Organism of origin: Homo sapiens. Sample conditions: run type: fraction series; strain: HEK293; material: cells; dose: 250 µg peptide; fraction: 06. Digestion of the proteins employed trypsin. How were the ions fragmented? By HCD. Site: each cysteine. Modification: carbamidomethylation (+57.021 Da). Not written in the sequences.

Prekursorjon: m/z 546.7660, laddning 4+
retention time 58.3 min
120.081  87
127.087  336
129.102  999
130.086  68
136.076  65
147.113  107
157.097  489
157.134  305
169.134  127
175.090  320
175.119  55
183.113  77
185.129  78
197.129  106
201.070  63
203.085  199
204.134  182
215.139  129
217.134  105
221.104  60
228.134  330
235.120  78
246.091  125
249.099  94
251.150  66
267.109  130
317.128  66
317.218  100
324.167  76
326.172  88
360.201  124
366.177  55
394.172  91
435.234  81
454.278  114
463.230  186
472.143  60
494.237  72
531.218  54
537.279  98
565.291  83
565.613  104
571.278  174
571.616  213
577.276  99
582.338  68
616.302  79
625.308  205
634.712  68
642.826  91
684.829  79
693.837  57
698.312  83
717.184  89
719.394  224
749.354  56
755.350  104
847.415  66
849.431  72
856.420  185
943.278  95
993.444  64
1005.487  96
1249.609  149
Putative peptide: GVAMNPVEHPFGGGN(+0.98)HQHIGK, firm, 99%
Mods: deamidation on N15
Elemental formula: C95H142N30O28S
Mass error: +0.8 ppm
Matched intensity: 67%
Backbone bonds with an ion: 12 of 20
Protein match: Large ribosomal subunit protein uL2 (RPL8, P62917)
Residues: 201-221
Protein's organism: Homo sapiens
Measured neutral mass: 2183.035 Da
Residues the ladder does not order: G1-V2, M4-N5, P6-E8, P10-F11, G12-N15
Peak annotations:
  147.113 y(1) +K
  204.134 y(2) +G
  317.218 y(3) +I
  454.278 y(4) +H
  582.338 y(5) +Q
  719.394 y(6) +H
  360.201 y(6)++
  1005.487 y(10)
  1249.609 y(12) +PF
  625.308 y(12)++
  693.837 y(13)++ +H
  856.420 y(16)++ +PVE
  571.278 y(16)+++
  157.097 b(2) +GV
  228.134 b(3) +A
  130.086 y(1)-NH3
  749.354 y(14)-H2O++
  847.415 y(16)-H2O++
  129.102 a(2)
  169.134 int. PV-CO
  175.090 int. AM-CO
  197.129 int. PV
  203.085 int. AM
  235.120 int. HP
  246.091 int. MN
  249.099 int. EH-H2O
  251.150 int. HI
  267.109 int. EH
  317.128 int. AMN
  326.172 int. PVE
  366.177 int. VEH
  463.230 int. PVEH
  531.218 int. PFGGGN(+0.98)
  120.081 F immonium
  571.616 y(16)+++ isotope